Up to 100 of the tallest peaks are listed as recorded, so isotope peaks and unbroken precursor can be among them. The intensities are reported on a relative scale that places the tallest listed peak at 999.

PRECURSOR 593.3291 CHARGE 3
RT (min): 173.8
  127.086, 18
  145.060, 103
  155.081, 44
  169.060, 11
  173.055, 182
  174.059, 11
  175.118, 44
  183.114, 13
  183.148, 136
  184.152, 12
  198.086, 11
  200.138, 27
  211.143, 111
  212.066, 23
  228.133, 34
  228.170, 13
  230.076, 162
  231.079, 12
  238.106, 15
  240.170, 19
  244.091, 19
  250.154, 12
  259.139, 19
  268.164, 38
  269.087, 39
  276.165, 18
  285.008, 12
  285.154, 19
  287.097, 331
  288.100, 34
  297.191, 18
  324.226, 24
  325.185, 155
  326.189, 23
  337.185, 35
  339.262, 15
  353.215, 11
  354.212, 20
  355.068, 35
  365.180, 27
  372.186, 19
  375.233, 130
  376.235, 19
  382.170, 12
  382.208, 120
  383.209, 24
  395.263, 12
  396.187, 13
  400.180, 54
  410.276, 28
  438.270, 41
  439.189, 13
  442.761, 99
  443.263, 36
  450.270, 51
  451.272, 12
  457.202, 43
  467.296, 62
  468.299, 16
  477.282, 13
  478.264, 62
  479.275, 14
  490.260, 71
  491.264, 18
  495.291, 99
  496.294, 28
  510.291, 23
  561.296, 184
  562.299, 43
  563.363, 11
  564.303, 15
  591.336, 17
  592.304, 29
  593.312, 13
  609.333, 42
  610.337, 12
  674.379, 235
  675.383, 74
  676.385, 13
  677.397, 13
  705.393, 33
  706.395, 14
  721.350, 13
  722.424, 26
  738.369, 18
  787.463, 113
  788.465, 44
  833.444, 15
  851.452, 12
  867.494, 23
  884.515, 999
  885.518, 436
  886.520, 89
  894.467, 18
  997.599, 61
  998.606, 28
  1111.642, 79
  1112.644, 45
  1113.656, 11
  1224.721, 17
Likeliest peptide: [Carbamyl]-EGGLGPLNIPLLADVTR - 99%
Modified residues: carbamylation on the N-terminus
Calculated monoisotopic mass: 1776.9734 Da
Precursor mass error: -4.5 ppm
Organism: Homo sapiens
Order not shown by the fragments: none
Peak labels: 175.118 = y1 | 276.165 = y2 | 375.233 = y3 | 490.260 = y4 | 561.296 = y5 | 674.379 = y6 | 787.463 = y7 | 884.515 = y8 | 442.761 = y8²⁺ | 997.599 = y9 | 1111.642 = y10 | 1224.721 = y11 | 173.055 = b1 | 230.076 = b2 | 287.097 = b3 | 400.180 = b4 | 457.202 = b5 | 894.467 = b9 | 259.139 = y2-NH3 | 867.494 = y8-NH3 | 212.066 = b2-H2O | 269.087 = b3-H2O | 382.170 = b4-H2O | 439.189 = b5-H2O | 145.060 = a1 | 372.186 = a4 | 127.086 = int. GP-CO | 155.081 = int. GP | 183.148 = int. PL-CO | 200.138 = int. LN-CO | 211.143 = int. PL | 228.133 = int. LN | 268.164 = int. LGP | 285.154 = int. GGLG | 324.226 = int. IPL | 325.185 = int. PLN | 382.208 = int. GPLN | 395.263 = int. PLLA | 438.270 = int. PLNI | 510.291 = int. PLLAD | 174.059 = b1 iso1 | 184.152 = int. PL-CO iso1 | 231.079 = b2 iso1 | 288.100 = b3 iso1 | 326.189 = int. PLN iso1 | 376.235 = y3 iso1 | 383.209 = int. GPLN iso1 | 443.263 = y8²⁺ iso1 | 491.264 = y4 iso1 | 562.299 = y5 iso1 | 675.383 = y6 iso1 | 676.385 = y6 iso2 | 788.465 = y7 iso1 | 885.518 = y8 iso1 | 886.520 = y8 iso2 | 998.606 = y9 iso1 | 1112.644 = y10 iso1 | 1113.656 = y10 iso2

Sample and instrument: The analysed material came from Homo sapiens. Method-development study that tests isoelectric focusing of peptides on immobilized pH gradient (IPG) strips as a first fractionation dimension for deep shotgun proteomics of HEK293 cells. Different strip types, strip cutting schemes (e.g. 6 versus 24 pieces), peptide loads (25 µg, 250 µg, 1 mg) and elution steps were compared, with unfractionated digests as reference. The proteins had been digested by trypsin. For these spectra the fragmentation method was HCD.